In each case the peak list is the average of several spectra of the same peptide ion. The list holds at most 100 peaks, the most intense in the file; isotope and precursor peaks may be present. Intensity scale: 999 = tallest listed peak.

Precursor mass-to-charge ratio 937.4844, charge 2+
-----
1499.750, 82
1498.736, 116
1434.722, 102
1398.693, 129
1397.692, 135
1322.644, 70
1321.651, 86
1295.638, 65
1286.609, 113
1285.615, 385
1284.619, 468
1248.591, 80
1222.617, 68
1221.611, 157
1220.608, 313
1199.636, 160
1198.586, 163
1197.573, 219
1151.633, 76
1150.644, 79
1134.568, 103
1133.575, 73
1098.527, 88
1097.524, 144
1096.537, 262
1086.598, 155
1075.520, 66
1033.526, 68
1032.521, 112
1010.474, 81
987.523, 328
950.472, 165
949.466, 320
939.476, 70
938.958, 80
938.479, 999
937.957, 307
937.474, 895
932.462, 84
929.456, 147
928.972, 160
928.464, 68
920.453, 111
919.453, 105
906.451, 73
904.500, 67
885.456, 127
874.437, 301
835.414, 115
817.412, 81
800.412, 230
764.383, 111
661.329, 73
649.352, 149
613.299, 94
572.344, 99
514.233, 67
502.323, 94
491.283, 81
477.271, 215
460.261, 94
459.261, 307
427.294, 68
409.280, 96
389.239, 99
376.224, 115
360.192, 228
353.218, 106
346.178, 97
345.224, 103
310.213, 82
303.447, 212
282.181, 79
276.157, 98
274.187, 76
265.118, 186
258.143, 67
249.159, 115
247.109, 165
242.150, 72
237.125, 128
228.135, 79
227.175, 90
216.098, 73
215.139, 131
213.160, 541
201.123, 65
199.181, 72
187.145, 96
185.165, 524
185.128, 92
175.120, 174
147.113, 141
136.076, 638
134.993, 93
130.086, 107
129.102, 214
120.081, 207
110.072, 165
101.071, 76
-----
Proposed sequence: LVYTLSTFNADM[+15.9949]LLEK - confident, 99%
Mods: oxidation on M12 | Chemical formula: C85H136N18O27S | Intensity explained: 60% | Protein match: PEP-dependent dihydroxyacetone kinase, phosphoryl donor subunit DhaM (dhaM, P37349) | Species: Escherichia coli
Peaks accounted for: 937.474 is parent 2+; 136.076 is imm(Y); 213.160 is b2; 185.165 is a2; 1284.619 is y11; 1285.615 is y11 13C; 949.466 is y8; 1220.608 is y11-CH4SO; 459.261 is b4-H2O; 1096.537 is y9; 1197.573 is y10; 477.271 is b4; 129.102 is y1-H2O; 120.081 is imm(F); 265.118 is internal-YT; 247.109 is internal-YT-H2O; 950.472 is y8 13C; 1198.586 is y10 13C; 928.972 is parent-NH3 2+; 1221.611 is y11-CH4SO 13C; 649.352 is y5; 1097.524 is y9 13C; 147.113 is y1; 1397.692 is y12; 215.139 is internal-TL; 1398.693 is y12 13C; 237.125 is internal-YT-CO; 885.456 is y8-CH4SO; 1498.736 is y13; 835.414 is y7; 376.224 is b3; 1286.609 is y11 13C2; 764.383 is y6; 130.086 is y1-NH3; 1134.568 is y10-CH4SO 13C; 572.344 is b5-H2O; 389.239 is y3; 276.157 is y2; 187.145 is internal-TL-CO; 502.323 is y4; 460.261 is b4-H2O 13C; 227.175 is internal-LL; 1098.527 is y9 13C2; 1499.750 is y13 13C; 817.412 is y7-H2O; 1133.575 is y10-CH4SO; 199.181 is internal-LL-CO; 928.464 is parent-H2O 2+; 1222.617 is y11-CH4SO 13C2; 258.143 is y2-H2O; 201.123 is internal-LS

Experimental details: Sample source (organism): Escherichia coli. Fragmented by HCD.